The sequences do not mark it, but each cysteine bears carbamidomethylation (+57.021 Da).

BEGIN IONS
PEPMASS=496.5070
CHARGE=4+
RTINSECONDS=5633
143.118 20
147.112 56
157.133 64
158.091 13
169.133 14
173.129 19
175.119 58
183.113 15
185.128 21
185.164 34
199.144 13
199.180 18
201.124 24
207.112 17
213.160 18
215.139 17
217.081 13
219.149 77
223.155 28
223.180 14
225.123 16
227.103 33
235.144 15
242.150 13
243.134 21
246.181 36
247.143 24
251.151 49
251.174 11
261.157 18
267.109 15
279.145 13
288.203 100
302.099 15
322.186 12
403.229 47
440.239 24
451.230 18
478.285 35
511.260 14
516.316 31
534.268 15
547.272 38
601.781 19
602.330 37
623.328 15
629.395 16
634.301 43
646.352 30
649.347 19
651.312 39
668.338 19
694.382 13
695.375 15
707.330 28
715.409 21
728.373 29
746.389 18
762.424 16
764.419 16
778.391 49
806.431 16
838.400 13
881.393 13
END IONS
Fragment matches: 175.119 is y1, 288.203 is y2, 403.229 is y3, 516.316 is y4, 629.395 is y5, 251.151 is b2, 322.186 is b3, 451.230 is b4, 881.393 is b8, 158.091 is y1-NH3, 534.268 is b5-H2O, 223.155 is a2
Candidates, best first:
* HLAETAEEKDTELLDLR [0.99]
Mods: none
Elemental formula: C84H139N23O32
Precursor error: +1.6 ppm
Source protein: Neuron navigator 1 (Nav1, Q8CH77)
Position in protein: 1125-1141
Taxon: Mus musculus

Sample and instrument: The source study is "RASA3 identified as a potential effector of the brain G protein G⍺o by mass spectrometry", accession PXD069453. Sample: Mus musculus. The sample: material: whole brain lysate immunoprecipitate; treatment: anti-Gαo IP, GTPγS; dose: 100 µM nucleotide; extract: gel plug in-gel tryptic digest. Enzyme used for proteolysis: trypsin. Recorded on Q Exactive Plus.